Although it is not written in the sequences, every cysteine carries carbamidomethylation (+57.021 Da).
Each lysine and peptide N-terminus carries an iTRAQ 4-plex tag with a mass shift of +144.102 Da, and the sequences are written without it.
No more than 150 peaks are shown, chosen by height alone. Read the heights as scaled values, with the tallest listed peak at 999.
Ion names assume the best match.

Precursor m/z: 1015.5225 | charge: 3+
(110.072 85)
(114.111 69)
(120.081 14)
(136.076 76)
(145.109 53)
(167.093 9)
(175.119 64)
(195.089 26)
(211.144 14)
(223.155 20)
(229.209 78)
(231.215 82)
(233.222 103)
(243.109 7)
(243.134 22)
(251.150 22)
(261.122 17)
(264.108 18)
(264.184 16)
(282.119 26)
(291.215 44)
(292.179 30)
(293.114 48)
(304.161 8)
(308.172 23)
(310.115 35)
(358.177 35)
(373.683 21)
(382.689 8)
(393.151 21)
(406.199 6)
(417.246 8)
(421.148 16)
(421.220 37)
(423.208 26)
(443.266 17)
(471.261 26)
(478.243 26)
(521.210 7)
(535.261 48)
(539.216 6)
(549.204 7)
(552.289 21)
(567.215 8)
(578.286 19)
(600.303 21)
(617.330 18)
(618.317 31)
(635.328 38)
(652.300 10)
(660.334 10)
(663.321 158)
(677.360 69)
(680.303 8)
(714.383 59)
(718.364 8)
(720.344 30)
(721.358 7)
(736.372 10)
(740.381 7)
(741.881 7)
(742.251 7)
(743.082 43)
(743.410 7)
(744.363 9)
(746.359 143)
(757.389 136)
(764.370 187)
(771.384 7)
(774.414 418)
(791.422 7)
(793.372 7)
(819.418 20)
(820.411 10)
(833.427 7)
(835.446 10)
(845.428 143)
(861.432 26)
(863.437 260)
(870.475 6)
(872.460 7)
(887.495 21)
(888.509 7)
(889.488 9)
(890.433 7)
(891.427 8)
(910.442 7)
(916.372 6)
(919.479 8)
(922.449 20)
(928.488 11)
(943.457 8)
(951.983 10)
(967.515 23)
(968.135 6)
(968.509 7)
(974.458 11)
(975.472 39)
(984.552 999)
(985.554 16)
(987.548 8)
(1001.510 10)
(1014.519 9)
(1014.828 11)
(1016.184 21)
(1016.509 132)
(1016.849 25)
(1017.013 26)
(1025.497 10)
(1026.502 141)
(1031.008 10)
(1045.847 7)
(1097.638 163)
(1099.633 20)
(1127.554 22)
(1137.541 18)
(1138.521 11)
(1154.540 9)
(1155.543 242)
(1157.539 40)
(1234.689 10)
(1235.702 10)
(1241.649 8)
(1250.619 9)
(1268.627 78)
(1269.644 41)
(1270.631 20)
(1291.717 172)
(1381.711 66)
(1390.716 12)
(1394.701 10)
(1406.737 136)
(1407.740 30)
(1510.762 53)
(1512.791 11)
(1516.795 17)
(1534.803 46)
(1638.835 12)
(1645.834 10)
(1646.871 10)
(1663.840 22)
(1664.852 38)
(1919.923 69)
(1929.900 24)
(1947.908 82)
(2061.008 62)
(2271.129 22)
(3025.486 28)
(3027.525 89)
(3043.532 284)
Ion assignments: y8+ = 984.552, y6+ = 774.414, b7+ = 863.437, b9+ = 1155.543, b6+ = 764.370, y11+ = 1291.717, y9+ = 1097.638, b5+ = 663.321, b6-H2O+ = 746.359, b7-H2O+ = 845.428, b8+ = 1026.502, y12+ = 1406.737, y6-NH3+ = 757.389, Imm-H = 110.072, b16+ = 1947.908, b10+ = 1268.627, Imm-Y = 136.076, a16+ = 1919.923, tag reporter = 114.111, y5+ = 677.360, b11+ = 1381.711, y1+ = 175.119, b17+ = 2061.008, b12+ = 1510.762, tag ion = 145.109, b4+ = 535.261, int. YE = 293.114, y13+ = 1534.803, y14+ isotope = 1664.852, a5+ = 635.328, b2+ = 421.220, int. N(deam)GH = 310.115, int. PPY = 358.177, b1+ = 292.179, y12+ isotope = 1407.740, b3+ = 478.243, int. GH = 195.089, int. LPPY = 471.261, b16-H2O+ = 1929.900, int. GHL = 308.172, y8-NH3+ = 967.515, y14+ = 1663.840, b19+ = 2271.129, b19-NH3++ = 1127.554, int. EL = 243.134, int. HL = 251.150, y7+ = 887.495, int. PPYIE = 600.303, int. HL-CO = 223.155, b9-H2O+ = 1137.541, int. PY = 261.122, y13-H2O+ = 1516.795, y8+ isotope = 985.554, a1+ = 264.184, Imm-F = 120.081, int. LP = 211.144, b16++ = 974.458, b9-NH3+ = 1138.521, y14-H2O+ = 1645.834, y10+ isotope = 1235.702, y17-NH3++ = 1001.510, a7+ = 835.446, y5-NH3+ = 660.334, a6+ = 736.372, y10+ = 1234.689, b17++ = 1031.008, int. GH-CO = 167.093, b10-H2O+ = 1250.619, y3+ = 417.246, y2+ = 304.161, int. GGQ = 243.109, y7-NH3+ = 870.475, int. YEL = 406.199
Likeliest peptide: FEGGQTVYELLEQN(deam)GHLPLPPYIER (near certain, 99%)
PTMs: deamidation on N14
Elemental formula: C137[13C]3H210N33[15N]O42
Monoisotopic mass: 3043.5413 Da
Matched intensity: 73%
Bonds covered: 23 of 24
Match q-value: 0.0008
From protein: S-adenosylmethionine:tRNA ribosyltransferase-isomerase (queA, Q5FAH3)
Taxon: Neisseria gonorrhoeae
Residues the ladder does not order: P21-Y22

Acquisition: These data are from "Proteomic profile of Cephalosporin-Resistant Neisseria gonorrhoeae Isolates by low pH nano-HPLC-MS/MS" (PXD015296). The sample was sourced from Neisseria gonorrhoeae. Recorded for this sample: material: cells; medium: GC agar; time: 20 h growth; extract: whole-cell lysate, tryptic peptides; itraq channels: reference strain ATCC 49226 (114) and three cephalosporin-resistant clinical isolates (115, 116, 117). The protease here was trypsin. The instrument in this experiment was Q Exactive.